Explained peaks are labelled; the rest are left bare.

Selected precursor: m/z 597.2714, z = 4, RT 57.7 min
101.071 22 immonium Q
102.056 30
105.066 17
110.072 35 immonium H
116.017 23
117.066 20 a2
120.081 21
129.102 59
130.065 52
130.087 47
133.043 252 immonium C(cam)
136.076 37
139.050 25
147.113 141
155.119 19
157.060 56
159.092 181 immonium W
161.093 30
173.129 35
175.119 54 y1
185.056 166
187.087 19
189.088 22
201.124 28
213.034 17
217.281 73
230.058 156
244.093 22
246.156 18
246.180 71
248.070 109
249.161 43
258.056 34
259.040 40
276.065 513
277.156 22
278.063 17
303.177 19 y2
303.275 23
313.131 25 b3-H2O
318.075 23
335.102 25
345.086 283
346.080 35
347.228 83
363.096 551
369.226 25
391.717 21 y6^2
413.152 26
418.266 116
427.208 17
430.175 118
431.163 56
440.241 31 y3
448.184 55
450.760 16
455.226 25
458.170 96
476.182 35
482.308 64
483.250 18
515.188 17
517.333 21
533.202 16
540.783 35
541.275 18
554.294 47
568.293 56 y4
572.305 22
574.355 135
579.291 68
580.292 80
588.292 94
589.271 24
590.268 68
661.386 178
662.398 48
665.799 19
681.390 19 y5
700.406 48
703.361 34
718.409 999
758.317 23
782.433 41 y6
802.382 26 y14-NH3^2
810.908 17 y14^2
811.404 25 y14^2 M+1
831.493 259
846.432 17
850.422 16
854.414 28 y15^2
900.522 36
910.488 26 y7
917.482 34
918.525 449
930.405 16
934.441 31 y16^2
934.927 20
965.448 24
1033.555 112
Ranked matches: {"GSWTSC[Carbamidomethyl]SSGSHDNIQTIQHQR": "probable"}
Modified residues: carbamidomethylation on C6; Theoretical neutral mass: 2385.0516 Da; Mass error: +2.0 ppm; Explained intensity: 12%; Bonds covered: 10 of 20; Protein: Rap guanine nucleotide exchange factor 2 (RAPGEF2, Q9Y4G8); Protein positions: 1247-1267; Species: Homo sapiens; Neutral mass: 2385.056 Da; Order not shown by the fragments: G1-S5, S8-I14
Probable co-eluting peptide: C[Carbamidomethyl]DSLGSGVATVK, 2+, precursor 597.29. Ions: y1 147.113, y2 246.180, b2 276.065, y3 347.228, b3 363.096, y4 418.266, b4 476.182, y5 517.333, b5 533.202, y6 574.355, y7 661.386, y8 718.409, y9 831.493, y10 918.525, y11 1033.555

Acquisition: Sampled organism(s): Homo sapiens. Recorded for this sample: material: brain tissue; clinical group: idiopathic Parkinson's disease. Digestion of the proteins employed trypsin. MS/MS on Q Exactive HF, fragmentation by HCD.